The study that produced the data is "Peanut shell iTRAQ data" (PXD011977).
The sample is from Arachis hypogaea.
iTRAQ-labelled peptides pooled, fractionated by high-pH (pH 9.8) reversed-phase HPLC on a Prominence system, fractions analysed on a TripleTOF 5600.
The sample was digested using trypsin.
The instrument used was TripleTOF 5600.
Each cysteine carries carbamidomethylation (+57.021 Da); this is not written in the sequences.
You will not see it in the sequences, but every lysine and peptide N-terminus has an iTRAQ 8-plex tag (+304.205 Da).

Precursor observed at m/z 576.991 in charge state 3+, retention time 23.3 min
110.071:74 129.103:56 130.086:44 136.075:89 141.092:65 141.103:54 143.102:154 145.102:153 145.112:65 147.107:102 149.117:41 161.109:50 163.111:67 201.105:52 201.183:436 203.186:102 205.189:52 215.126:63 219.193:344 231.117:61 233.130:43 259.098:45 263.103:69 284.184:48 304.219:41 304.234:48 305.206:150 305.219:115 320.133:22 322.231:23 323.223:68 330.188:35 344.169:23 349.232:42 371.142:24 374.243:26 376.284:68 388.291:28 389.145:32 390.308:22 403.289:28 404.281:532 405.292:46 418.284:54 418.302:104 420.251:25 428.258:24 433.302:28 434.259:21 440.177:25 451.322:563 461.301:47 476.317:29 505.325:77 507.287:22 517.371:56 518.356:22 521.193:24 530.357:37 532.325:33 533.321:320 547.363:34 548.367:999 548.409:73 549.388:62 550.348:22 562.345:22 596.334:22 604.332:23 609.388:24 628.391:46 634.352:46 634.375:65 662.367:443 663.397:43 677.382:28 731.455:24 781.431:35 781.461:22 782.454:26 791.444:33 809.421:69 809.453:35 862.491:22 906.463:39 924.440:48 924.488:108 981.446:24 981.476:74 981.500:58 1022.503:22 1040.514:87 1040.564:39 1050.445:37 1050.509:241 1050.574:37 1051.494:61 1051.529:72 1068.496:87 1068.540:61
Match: VEEFDGSLPK [99%]
Formula: C64[13C]14H125N17[15N]2O24 | Theoretical neutral mass: 1727.9555 Da | Matched intensity: 46% | Cleavages seen: 9 of 9 | Precursor neutral mass: 1727.951 Da
Peak labels: 451.322 (y1), 548.367 (y2), 404.281 (b1), 533.321 (b2), 662.367 (b3), 809.421 (b4), 924.440 (b5), 981.476 (b6), 1068.496 (b7), 433.302 (y1-H2O), 530.357 (y2-H2O), 731.455 (y4-NH3), 1050.574 (y7-NH3), 906.463 (b5-H2O), 1050.509 (b7-H2O), 376.284 (a1), 505.325 (a2), 634.375 (a3), 781.431 (a4), 1040.514 (a7), 263.103 (internal FD)